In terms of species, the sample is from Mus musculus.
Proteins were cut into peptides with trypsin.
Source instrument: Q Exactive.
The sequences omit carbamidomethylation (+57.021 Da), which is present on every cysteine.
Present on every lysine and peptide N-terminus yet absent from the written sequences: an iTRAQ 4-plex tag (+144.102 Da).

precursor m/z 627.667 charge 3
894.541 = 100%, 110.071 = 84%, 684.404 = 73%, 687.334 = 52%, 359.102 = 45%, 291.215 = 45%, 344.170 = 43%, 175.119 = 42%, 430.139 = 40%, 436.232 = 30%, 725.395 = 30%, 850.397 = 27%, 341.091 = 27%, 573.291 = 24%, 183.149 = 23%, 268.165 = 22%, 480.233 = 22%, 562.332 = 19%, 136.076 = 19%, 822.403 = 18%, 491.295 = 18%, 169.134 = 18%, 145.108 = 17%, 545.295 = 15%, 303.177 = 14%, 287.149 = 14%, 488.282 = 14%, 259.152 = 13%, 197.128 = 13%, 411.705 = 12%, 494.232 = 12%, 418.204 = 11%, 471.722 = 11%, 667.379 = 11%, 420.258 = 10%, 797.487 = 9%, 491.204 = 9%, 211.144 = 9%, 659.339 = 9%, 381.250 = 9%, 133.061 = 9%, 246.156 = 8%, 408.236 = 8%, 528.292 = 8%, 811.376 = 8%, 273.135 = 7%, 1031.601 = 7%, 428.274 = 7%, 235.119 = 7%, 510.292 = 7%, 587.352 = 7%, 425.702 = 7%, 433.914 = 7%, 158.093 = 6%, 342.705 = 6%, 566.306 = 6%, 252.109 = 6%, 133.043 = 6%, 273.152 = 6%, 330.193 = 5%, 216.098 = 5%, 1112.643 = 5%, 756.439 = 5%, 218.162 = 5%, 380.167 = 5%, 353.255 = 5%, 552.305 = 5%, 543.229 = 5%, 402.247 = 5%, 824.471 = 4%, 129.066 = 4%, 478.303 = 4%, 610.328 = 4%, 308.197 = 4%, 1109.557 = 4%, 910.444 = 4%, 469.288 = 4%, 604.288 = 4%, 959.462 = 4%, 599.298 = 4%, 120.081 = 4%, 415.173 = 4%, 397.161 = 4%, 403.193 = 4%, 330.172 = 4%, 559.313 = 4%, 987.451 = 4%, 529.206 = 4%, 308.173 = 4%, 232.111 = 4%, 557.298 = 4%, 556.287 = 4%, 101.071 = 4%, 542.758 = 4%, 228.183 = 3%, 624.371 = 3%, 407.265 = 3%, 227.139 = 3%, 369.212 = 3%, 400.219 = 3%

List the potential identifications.
YGAHNYHPLPVALER
Conf.: firm
Could also be: none in contention

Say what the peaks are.
101.071 = internal-GA-CO; 110.071 = immonium H; 129.066 = internal-GA; 136.076 = immonium Y; 145.108 = tag ion; 158.093 = y1-NH3; 169.134 = internal-PV-CO; 175.119 = y1; 183.149 = internal-PL-CO; 197.128 = internal-PV; 211.144 = internal-PL; 235.119 = internal-HP; 252.109 = internal-HN; 268.165 = internal-PVA; 287.149 = b4^2+; 308.173 = b1; 308.197 = internal-PLP; 342.705 = y6^2+; 344.170 = b5^2+; 380.167 = internal-GAHN; 381.250 = internal-LPVA; 400.219 = y3-NH3; 407.265 = internal-PLPV; 408.236 = a3; 415.173 = internal-HNY; 425.702 = b6^2+; 436.232 = b3; 478.303 = internal-PLPVA; 488.282 = y4; 494.232 = b7^2+; 510.292 = internal-PVALE; 542.758 = b8^2+; 545.295 = a4; 573.291 = b4; 587.352 = y5; 599.298 = b9^2+; 659.339 = a5; 667.379 = y6-NH3; 684.404 = y6; 687.334 = b5; 797.487 = y7; 822.403 = a6; 850.397 = b6; 894.541 = y8; 959.462 = a7; 987.451 = b7; 1031.601 = y9

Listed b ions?
b1, b3, b4, b5, b6, b7, b8 and b9.

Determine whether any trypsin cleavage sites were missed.
None present.

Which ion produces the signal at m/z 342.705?
m/z 342.705 corresponds to y6^2+, i.e. the last 6 residues (PVALER), charge 2+.

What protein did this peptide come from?
Ornithine aminotransferase, mitochondrial (Oat, P29758), residues 50 to 64.